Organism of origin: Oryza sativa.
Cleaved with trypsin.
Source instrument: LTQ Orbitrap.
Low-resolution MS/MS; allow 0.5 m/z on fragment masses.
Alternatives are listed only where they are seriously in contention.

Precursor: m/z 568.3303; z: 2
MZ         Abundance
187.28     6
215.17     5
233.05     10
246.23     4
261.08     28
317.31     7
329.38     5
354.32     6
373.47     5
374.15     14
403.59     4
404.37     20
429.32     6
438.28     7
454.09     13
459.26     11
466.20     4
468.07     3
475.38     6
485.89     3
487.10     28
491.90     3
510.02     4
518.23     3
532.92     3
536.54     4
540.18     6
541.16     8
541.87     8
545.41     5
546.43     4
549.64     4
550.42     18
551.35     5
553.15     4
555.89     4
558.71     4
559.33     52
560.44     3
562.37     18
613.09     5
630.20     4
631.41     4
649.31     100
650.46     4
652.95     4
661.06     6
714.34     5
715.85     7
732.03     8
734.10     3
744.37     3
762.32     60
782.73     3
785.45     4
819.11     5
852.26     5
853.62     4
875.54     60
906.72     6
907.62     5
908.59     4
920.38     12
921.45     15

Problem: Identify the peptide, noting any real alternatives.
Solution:
- FLLLSSASAAR (confidence 99%)

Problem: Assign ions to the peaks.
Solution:
y7	649.31
y9	875.54
y8	762.32
precursor-H2O(2+)	559.33
b2	261.08
b4	487.10
y4	404.37
y6	562.37
b3	374.15
a4	459.26
a2	233.05
y3	317.31
b7-H2O	714.34
y7 M+1	650.46
y2	246.23
y8-H2O	744.37

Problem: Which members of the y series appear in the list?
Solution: y2, y3, y4, y6, y7, y8 and y9.

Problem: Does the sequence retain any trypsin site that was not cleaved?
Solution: Zero.

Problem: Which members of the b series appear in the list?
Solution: b2, b3 and b4.

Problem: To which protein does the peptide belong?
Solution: Mitochondrial import inner membrane translocase subunit (Os05g0111100, B7F8R2), residues 72 to 82 (not unique: other genes encoding it, 1).